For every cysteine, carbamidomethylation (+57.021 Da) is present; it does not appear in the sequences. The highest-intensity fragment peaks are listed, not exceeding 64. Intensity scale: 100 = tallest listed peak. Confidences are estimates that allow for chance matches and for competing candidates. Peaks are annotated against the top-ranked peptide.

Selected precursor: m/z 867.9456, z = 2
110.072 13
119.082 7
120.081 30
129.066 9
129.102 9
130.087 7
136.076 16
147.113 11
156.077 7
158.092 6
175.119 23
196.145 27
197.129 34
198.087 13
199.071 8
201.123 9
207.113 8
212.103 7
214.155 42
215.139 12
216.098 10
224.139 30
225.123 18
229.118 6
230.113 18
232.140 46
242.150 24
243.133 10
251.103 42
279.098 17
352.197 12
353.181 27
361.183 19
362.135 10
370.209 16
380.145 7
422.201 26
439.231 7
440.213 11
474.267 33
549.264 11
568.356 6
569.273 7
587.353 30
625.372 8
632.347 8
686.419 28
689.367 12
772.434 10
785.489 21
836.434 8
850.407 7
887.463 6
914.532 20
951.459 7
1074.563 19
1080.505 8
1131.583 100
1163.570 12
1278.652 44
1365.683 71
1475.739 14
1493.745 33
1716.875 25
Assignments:
F immonium 120.081
y1-17 158.092
y1 175.119
internal-QS-18 198.087
internal-EV-28 201.123
a2 214.155
internal-LE-28 215.139
internal-QS 216.098
b2-18 224.139
b2-17 225.123
internal-EV 229.118
y2 232.140
b2 242.150
internal-LE 243.133
b3-18 352.197
b3-17 353.181
y3 361.183
b3 370.209
b4-18 439.231
b4-17 440.213
y4 474.267
y5 587.353
y6 686.419
y7 785.489
y8 914.532
y9 1074.563
y10 1131.583
y11 1278.652
y12 1365.683
y13-18 1475.739
y13 1493.745
Call: QLQSFGCEVVILEGR (0.99)
Modified residues: only the fixed ones
Calculated monoisotopic mass: 1733.8771 Da
Cleavages seen: 13 of 14
Neutral mass: 1733.877 Da
Order taken from the database: Q1-L2

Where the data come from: Species listed for the study: Spodoptera frugiperda and Trichoplusia ni. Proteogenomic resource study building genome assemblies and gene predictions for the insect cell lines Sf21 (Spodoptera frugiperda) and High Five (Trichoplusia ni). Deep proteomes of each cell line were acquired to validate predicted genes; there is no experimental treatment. Conditions of this sample: strain: Sf21; material: cells; extract: tryptic peptides, high pH reversed-phase prefractionated; method: MaxQuant Andromeda peak list, HCD FTMS. Digestion protease: trypsin. The peak lists were processed by MaxQuant, which moves fragments of known charge to their 1+ m/z.